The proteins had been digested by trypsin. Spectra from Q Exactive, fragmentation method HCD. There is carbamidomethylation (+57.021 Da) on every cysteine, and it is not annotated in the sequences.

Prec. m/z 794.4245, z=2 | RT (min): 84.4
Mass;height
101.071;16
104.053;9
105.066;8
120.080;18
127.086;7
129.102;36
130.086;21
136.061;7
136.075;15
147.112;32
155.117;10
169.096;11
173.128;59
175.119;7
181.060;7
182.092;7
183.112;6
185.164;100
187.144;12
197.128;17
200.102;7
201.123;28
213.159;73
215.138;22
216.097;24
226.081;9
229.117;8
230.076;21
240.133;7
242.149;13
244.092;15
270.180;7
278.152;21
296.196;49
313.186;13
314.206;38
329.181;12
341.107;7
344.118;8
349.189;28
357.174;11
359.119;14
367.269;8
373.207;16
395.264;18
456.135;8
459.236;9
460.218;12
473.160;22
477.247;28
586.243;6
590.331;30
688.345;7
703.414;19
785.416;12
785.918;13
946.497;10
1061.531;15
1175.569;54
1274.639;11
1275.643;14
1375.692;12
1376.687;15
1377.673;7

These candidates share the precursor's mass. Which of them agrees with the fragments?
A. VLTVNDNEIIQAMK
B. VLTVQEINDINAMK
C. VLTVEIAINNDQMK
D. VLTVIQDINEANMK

A, VLTVNDNEIIQAMK. b and y ions matched in the spectrum: 14 for A, 9 for B, 8 for C and 8 for D.

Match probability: 99%
What each peak is: a2 (185.164) | b2 (213.159) | internal TV-CO (173.128) | y10 (1175.569) | b3-H2O (296.196) | b3 (314.206) | y1-H2O (129.102) | y1 (147.112) | y5 (590.331) | y3 (349.189) | internal TV (201.123) | y4 (477.247) | internal NE-CO (216.097) | internal NDNE (473.160) | internal LT (215.138) | internal ND (230.076) | y1-NH3 (130.086) | y2 (278.152) | y6 (703.414) | b4-H2O (395.264) | internal LT-H2O (197.128) | immonium Q (101.071) | y12 M+1 (1376.687) | internal NE (244.092) | y9 (1061.531) | internal DNE (359.119) | y11 M+1 (1275.643) | internal IQ (242.149) | prec-H2O++ M+1 (785.918) | internal IQA (313.186) | y4-NH3 (460.218) | y12 (1375.692) | internal LT-CO (187.144) | prec-H2O++ (785.416) | internal NEI (357.174) | y11 (1274.639) | y8 (946.497) | immonium M (104.053) | y4-H2O (459.236) | internal NE-H2O (226.081) | internal NDN (344.118) | internal QA (200.102) | y12++ (688.345) | internal DNE-H2O (341.107) | internal TV-H2O (183.112)